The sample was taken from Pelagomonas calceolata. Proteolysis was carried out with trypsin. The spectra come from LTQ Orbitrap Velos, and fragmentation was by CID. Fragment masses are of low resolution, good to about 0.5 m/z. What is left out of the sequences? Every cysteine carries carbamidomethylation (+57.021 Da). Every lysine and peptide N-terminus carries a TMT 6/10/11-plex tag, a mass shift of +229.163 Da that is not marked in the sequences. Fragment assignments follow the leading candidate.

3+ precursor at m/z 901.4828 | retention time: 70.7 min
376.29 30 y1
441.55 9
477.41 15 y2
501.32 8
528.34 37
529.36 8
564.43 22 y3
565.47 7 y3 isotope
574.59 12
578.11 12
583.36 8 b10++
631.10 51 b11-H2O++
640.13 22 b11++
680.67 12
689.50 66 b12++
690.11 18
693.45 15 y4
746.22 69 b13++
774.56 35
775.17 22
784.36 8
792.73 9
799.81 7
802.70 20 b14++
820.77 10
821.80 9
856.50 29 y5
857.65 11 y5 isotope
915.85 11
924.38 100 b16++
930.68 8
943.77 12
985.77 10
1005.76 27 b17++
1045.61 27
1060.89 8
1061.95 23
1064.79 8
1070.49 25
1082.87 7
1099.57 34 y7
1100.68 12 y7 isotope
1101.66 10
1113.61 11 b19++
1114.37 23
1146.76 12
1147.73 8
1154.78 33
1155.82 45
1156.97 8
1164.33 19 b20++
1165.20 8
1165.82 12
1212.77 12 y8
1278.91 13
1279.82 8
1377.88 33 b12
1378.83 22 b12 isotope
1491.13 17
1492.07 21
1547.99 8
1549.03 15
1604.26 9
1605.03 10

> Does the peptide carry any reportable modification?
Nope.

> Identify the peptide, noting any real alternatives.
- FGDTAANTGTLVILNEYESTK	99%